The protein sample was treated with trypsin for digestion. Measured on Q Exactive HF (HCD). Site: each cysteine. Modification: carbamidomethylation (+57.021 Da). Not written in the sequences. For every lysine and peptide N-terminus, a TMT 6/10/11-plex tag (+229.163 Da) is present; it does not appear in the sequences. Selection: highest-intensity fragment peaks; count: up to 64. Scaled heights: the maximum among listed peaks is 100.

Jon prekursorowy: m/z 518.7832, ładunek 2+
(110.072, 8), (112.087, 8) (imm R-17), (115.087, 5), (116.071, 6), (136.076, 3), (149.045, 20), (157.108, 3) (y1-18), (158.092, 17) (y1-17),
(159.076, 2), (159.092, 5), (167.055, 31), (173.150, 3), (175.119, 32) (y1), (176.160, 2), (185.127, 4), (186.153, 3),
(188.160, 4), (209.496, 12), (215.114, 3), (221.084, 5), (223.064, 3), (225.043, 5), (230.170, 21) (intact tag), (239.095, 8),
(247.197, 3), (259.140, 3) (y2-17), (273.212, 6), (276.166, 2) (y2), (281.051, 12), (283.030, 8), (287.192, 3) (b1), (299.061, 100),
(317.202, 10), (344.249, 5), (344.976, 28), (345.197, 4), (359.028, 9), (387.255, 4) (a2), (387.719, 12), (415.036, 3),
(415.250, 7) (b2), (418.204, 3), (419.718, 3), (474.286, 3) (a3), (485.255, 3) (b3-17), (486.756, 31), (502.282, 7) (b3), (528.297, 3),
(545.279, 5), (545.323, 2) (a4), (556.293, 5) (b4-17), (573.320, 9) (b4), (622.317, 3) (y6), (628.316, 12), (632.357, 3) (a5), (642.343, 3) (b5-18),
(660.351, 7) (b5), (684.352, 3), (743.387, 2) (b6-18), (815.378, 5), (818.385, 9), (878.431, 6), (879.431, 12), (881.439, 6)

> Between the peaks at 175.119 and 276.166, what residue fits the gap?
The distance between the peaks is 101.047, which fits the residue mass of threonine (T), 101.048.

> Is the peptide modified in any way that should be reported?
No, none.

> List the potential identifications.
GQSASTTR
Confidence in the match: very strong, 99%

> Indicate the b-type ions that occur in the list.
b1, b2, b3, b4 and b5.